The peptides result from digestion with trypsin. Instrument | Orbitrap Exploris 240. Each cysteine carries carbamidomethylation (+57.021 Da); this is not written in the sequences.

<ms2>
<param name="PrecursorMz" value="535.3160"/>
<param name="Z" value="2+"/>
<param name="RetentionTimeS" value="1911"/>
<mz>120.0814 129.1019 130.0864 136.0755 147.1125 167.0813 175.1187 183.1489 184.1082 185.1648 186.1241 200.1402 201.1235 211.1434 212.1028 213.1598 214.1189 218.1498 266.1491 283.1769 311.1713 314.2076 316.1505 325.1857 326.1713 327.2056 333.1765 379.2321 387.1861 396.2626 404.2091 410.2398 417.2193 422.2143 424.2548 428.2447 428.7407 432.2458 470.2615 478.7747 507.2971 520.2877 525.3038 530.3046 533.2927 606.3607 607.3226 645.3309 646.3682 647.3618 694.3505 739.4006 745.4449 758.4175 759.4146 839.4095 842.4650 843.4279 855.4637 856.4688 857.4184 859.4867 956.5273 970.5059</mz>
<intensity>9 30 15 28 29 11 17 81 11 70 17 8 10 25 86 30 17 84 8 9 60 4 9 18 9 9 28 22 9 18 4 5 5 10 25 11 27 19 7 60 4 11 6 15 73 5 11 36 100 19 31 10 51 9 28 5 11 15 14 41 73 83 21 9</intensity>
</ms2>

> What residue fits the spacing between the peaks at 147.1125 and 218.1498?
A difference of 71.0373 is observed; it matches alanine (A), residue mass 71.0371.

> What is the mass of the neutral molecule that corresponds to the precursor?
Take the m/z, subtract 1.00728, multiply what remains by 2, and you get 1068.617 Da.

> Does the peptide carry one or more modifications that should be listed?
Modifications to report: none.

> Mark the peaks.
147.1125,y1
218.1498,y2
333.1765,y3
432.2458,y4
533.2927,y5
745.4449,y7
859.4867,y8
478.7747,y9 2+
211.1434,b2
325.1857,b3
424.2548,b4
129.1019,y1-H2O
130.0864,y1-NH3
200.1402,y2-H2O
201.1235,y2-NH3
316.1505,y3-NH3
842.4650,y8-NH3
470.2615,y9-NH3 2+
183.1489,a2
396.2626,a4
184.1082,internal-PN-CO
185.1648,internal-VL-CO
186.1241,internal-NV-CO
212.1028,internal-PN
213.1598,internal-VL
214.1189,internal-NV
311.1713,internal-PNV
314.2076,internal-VLT
387.1861,internal-TVDA
525.3038,internal-PNVLT

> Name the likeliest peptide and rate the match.
LPNVLTVDAK, high

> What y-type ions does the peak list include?
y1, y2, y3, y4, y5, y7, y8 and y9.

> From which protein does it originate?
Sialate O-acetylesterase domain-containing protein (OLEA9_A002729, A0A8S0QVY5), residues 26 to 35.

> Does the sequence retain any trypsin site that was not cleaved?
Missed sites: 0.